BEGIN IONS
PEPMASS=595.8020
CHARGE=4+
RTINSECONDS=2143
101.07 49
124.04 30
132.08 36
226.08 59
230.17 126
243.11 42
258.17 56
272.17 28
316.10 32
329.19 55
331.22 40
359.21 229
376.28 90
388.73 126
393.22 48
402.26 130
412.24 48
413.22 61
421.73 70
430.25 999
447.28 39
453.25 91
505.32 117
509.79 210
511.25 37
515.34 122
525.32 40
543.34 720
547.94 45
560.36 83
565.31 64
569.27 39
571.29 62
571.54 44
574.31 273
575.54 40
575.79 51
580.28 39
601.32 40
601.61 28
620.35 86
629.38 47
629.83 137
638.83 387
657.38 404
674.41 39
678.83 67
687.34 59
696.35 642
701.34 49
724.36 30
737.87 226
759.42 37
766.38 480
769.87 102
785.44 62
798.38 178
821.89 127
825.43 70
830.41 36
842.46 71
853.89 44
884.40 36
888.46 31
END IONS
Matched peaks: {"376.28": "y1", "505.32": "y2", "620.35": "y3", "388.73": "y4^2", "453.25": "y5^2", "509.79": "y6^2", "574.31": "y7^2", "638.83": "y8^2", "696.35": "y9^2", "769.87": "y10^2", "798.38": "y11^2", "359.21": "b1", "430.25": "b2", "543.34": "b3", "657.38": "b4", "785.44": "b5", "842.46": "b6", "759.42": "y4-NH3", "888.46": "y5-NH3", "565.31": "y7-H2O^2", "629.83": "y8-H2O^2", "687.34": "y9-H2O^2", "737.87": "y10-CH4SO^2", "766.38": "y11-CH4SO^2", "853.89": "y12-NH3^2", "412.24": "b2-H2O", "525.32": "b3-H2O", "825.43": "b6-NH3", "331.22": "a1", "402.26": "a2", "515.34": "a3", "629.38": "a4", "243.11": "NQ internal", "101.07": "immonium Q", "230.17": "whole tag"}
Suggested sequence: [+229.1629]-EAINQGM[+15.9949]DEELERDEK[+229.1629] - fairly confident, 90%
Calculated mass: 2379.1630 Da; Error: +6.7 ppm; Intensity explained: 82%; Protein match: Pyruvate dehydrogenase E1 component subunit beta, mitochondrial (Pdhb, Q9D051); Protein positions: 37-52; Taxon: Mus musculus; Neutral mass: 2379.179 Da; Stretches of unproven order: none

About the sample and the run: The sample originates from Mus musculus. Conditions of this sample: strain: C57BL/6J; material: quadriceps muscle; extract: TiO2 phosphopeptide enrichment (acetyl-lysine flow-through); sex: male; mixed groups: young, aged, aged + Corylin, pooled reference. The proteins were cleaved with trypsin. Spectra from Orbitrap Fusion Lumos.